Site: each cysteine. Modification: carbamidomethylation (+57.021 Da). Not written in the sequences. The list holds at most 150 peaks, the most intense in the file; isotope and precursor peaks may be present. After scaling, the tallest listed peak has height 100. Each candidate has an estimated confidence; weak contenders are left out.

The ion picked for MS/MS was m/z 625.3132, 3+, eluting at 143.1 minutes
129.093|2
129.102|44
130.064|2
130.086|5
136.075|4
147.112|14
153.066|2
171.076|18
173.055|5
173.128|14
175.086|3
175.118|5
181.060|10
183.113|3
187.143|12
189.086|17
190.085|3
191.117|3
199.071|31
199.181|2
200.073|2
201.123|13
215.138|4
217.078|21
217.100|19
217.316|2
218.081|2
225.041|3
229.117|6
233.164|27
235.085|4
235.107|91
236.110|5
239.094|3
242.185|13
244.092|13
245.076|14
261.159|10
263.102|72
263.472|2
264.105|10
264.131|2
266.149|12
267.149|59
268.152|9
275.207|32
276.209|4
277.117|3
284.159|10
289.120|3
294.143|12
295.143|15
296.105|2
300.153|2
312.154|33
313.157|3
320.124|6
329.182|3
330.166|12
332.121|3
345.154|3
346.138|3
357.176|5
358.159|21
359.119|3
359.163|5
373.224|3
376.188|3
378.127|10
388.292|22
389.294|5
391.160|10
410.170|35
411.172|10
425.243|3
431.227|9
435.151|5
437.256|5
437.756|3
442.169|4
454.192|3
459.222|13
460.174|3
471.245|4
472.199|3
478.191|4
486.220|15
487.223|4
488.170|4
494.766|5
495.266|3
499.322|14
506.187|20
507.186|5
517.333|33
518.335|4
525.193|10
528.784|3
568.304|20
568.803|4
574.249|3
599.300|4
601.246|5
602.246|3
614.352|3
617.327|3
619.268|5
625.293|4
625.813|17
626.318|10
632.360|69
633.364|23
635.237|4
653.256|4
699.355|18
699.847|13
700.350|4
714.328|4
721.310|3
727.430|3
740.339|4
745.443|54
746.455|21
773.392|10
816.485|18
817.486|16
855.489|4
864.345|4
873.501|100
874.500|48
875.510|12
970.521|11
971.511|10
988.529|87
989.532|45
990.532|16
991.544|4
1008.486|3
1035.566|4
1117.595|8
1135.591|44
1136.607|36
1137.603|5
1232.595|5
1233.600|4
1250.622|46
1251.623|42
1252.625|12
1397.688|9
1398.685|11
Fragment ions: y1 +K (147.112); y2 +K (275.207); y3 +L (388.292); y4 +E (517.333); y5 +D (632.360); y6 +I (745.443); y6^2 (373.224); y7 +A (816.485); y8 +G (873.501); y8^2 (437.256); y9 +D (988.529); y9^2 (494.766); y10 +F (1135.591); y10^2 (568.304); y11 +D (1250.622); y12 +F (1397.688); y12^2 (699.355); b2 +ES (217.078); b3 +L (330.166); y1-H2O (129.102); y1-NH3 (130.086); y4-H2O (499.322); y5-H2O (614.352); y6-H2O (727.430); y8-H2O (855.489); y9-H2O (970.521); y9-NH3 (971.511); y10-H2O (1117.595); y11-H2O (1232.595); b2-H2O (199.071); b3-H2O (312.154); b4-H2O (459.222); b6-H2O (721.310); a2 (189.086); DG internal (173.055); SL-CO internal (173.128); SL-H2O internal (183.113); SL internal (201.123); ID internal (229.117); LF-CO internal (233.164); FD-CO internal (235.107); LK internal (242.185); DGA internal (244.092); DE internal (245.076); LF internal (261.159); FD internal (263.102); FF-CO internal (267.149); FF internal (295.143); AID internal (300.153); FDG internal (320.124); DGAI internal (357.176); IDE internal (358.159); DFD internal (378.127); FDGA internal (391.160); FFD internal (410.170); DFDG internal (435.151); IDEL internal (471.245); FDFD internal (525.193); b2-H2O M+1 (200.073); b2 M+1 (218.081); FD-CO internal M+1 (236.110); FD internal M+1 (264.105); FF-CO internal M+1 (268.152); y2 M+1 (276.209); b3-H2O M+1 (313.157); IDE internal M+1 (359.163); y3 M+1 (389.294); FFD internal M+1 (411.172); y8^2 M+1 (437.756); y9^2 M+1 (495.266); y4 M+1 (518.335); y10^2 M+1 (568.803); y5 M+1 (633.364); y7 M+1 (817.486); y8 M+1 (874.500); y8 M+2 (875.510); y9 M+1 (989.532); y9 M+2 (990.532); y9 M+3 (991.544); y11-H2O M+1 (1233.600); y11 M+1 (1251.623); y11 M+2 (1252.625); y12 M+1 (1398.685)
Call: ESLFFDFDGAIDELKK
Assignment confidence: very high
Close rivals: nothing close
Molecular formula: C87H128N18O28 | Mass error: +1.7 ppm | Explained intensity: 79% | Bonds covered: 14 of 15

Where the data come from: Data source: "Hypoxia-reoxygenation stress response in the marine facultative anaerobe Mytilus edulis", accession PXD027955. This one is from Mytilus edulis. Recorded for this sample: material: digestive gland mitochondria; extract: phosphoprotein enrichment; treatment: hypoxia-reoxygenation (10 min anoxia, 15 min reoxygenation). Peptides were generated by digestion with trypsin. The spectra were recorded on Q Exactive.